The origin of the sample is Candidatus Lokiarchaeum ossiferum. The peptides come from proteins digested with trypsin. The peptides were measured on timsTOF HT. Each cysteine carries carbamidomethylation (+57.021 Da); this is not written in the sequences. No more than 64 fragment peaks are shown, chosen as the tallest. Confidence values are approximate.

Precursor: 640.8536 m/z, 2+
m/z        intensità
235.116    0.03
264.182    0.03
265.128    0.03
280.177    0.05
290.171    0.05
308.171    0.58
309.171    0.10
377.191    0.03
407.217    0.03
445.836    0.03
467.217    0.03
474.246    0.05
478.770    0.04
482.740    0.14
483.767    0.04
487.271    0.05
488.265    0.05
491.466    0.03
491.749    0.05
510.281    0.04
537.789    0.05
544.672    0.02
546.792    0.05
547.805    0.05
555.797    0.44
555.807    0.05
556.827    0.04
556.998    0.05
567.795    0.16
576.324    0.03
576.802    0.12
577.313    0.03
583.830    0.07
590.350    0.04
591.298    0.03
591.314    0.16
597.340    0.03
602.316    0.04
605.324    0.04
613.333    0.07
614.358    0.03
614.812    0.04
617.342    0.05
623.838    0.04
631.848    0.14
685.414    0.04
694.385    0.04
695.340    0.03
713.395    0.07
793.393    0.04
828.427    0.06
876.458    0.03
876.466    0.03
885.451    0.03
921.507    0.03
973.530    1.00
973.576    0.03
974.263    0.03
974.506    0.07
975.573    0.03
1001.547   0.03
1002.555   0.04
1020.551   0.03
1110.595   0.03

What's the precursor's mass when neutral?
The neutral mass is 1279.693 Da, from (m/z − 1.00728) × 2.

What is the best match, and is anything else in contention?
VAHPATNTKVDK
Confidence: high

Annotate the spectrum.
y5 590.350
y8 876.466
y9 973.530
y9^2+ 487.271
y10 1110.595
y10^2+ 555.797
y11^2+ 591.314
b3 308.171
b6 577.313
b10^2+ 510.281
b11^2+ 567.795
y10-H2O^2+ 546.792
b10-H2O 1001.547
b10-NH3 1002.555
a3 280.177
precursor-H2O^2+ 631.848
internal-AHPA 377.191
internal-PATNTK 613.333

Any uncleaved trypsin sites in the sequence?
The sequence shows 1: after K9.